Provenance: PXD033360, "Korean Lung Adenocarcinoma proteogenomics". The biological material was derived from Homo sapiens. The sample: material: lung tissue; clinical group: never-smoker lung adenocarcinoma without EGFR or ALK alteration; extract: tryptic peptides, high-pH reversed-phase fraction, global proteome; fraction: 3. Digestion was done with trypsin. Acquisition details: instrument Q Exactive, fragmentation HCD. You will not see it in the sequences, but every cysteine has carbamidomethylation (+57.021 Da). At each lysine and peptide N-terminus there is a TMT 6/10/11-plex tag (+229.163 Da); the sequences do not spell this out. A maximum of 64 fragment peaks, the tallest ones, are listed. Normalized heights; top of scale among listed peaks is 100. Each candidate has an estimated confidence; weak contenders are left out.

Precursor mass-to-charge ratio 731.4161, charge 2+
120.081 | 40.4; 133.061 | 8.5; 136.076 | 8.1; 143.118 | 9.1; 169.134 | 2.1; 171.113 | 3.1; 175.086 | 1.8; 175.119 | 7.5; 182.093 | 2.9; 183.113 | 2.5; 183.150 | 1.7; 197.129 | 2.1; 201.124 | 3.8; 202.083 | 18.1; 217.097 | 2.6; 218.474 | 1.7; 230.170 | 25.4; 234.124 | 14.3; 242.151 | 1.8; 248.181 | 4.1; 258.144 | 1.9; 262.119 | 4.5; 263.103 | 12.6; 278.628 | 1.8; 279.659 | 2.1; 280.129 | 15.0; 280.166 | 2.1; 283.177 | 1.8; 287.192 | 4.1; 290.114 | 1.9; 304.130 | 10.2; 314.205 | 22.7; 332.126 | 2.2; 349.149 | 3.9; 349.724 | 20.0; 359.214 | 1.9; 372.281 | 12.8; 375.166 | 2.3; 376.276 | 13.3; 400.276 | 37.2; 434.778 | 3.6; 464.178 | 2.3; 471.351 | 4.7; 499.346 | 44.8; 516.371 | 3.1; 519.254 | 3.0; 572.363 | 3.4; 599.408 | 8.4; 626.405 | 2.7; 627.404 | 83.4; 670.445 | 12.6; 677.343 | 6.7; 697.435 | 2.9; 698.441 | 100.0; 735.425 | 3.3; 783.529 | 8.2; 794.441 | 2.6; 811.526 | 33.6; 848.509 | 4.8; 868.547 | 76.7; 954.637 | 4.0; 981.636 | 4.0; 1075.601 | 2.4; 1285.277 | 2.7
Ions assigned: immonium F = 120.081 | y1 = 133.061 | internal LG-CO = 143.118 | internal LG = 171.113 | internal LS-H2O = 183.113 | internal LS = 201.124 | internal SN = 202.083 | tag ion = 230.170 | internal ALG = 242.151 | internal GLS = 258.144 | y2-H2O = 262.119 | y2-NH3 = 263.103 | y2 = 280.129 | b1 = 287.192 | internal SNF = 349.149 | a2 = 372.281 | b2 = 400.276 | y4-NH3 = 464.178 | a3 = 471.351 | b3 = 499.346 | a4 = 599.408 | b4 = 627.404 | a5 = 670.445 | b5 = 698.441 | a6 = 783.529 | b6 = 811.526 | b7 = 868.547 | b8 = 981.636
Leading candidate: GLVQALGLSNFN
Estimated probability: 0.99
Mods: only the fixed ones
Formula: C63[13C]4H109N16[15N]O19
Matched intensity: 77%
Cleavages seen: 10 of 11
Protein's organism: Homo sapiens
Observed mass: 1460.818 Da
Termini: one end was not made by the enzyme
Residues whose order the peaks leave open: S9-N10